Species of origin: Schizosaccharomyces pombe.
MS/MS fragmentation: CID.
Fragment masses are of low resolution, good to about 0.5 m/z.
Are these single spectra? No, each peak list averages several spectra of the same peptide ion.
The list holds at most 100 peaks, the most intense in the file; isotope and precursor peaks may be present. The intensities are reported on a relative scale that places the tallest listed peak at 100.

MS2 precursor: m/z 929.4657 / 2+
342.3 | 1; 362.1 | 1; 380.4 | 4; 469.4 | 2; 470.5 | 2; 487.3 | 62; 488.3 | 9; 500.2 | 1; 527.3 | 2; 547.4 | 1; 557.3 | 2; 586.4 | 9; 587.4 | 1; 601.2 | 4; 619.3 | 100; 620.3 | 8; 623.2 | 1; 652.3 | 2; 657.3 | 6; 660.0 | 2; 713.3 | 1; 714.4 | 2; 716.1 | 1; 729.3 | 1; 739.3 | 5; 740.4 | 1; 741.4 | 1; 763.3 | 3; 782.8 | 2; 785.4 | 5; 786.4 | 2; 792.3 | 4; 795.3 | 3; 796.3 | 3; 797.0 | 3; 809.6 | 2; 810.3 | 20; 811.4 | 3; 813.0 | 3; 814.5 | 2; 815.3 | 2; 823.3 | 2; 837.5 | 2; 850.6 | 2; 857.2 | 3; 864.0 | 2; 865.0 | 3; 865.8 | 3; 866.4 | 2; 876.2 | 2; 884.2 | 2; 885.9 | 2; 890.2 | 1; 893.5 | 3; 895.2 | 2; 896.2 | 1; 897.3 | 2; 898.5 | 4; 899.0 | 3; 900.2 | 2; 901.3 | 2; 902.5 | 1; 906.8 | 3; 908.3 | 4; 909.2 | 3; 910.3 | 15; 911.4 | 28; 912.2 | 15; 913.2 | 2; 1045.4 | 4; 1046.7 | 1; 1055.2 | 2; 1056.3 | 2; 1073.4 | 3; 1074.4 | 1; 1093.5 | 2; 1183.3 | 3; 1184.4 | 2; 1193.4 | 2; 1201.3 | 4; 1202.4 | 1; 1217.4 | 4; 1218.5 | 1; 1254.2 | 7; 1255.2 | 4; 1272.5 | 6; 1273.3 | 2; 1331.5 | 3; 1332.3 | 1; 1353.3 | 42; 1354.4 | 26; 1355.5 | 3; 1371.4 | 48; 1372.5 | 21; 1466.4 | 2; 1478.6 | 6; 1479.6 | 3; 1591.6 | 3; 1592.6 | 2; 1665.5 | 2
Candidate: EHIFNGDIFQAVPSQR (confidence 0.99)
Chemical formula: C83H124N24O25
Theoretical neutral mass: 1856.9169 Da
Bond coverage: 8 of 15
Protein match: Probable anthranilate synthase component 1 (trp3, O94582)
Location: 224-239
Order taken from the database: N5-F9, P13-R16
Marked peaks:
487.3  y4
488.3  y4 M+1
586.4  y5
587.4  y5 M+1
657.3  y6
795.3  b7-H2O
865.0  y15²⁺
908.3  b8-H2O
1073.4  b9
1074.4  b9 M+1
1201.3  b10
1202.4  b10 M+1
1272.5  b11
1273.3  b11 M+1
1331.5  y12
1332.3  y12 M+1
1371.4  b12
1372.5  b12 M+1
1478.6  y13
1479.6  y13 M+1
1591.6  y14
1592.6  y14 M+1